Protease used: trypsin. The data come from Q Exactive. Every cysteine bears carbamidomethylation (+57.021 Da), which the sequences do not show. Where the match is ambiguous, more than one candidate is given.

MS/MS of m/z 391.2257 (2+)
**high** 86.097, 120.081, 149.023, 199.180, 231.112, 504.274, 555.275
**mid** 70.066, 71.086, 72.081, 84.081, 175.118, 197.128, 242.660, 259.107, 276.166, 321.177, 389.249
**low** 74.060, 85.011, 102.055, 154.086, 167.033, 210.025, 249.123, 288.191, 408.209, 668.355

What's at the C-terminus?
K (lysine).

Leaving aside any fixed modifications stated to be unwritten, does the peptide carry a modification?
None.

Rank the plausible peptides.
LLFSSSK
Certainty: almost certain

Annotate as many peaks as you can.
{"imm. K-NH3": 84.08, "imm. L/I": 86.10, "imm. F": 120.08, "a2+": 199.18, "y3+": 321.18, "y4+": 408.21, "y5+": 555.28, "y6+": 668.36}

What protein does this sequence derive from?
ABC3 transporter permease C-terminal domain-containing protein (RAM_47535, A0A9R0P8Y1), residues 70 to 76.

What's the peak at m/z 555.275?
The ion y5+ gives the peak at m/z 555.275; it corresponds to the last 5 residues (FSSSK), charge 1+.

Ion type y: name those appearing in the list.
y3, y4, y5 and y6.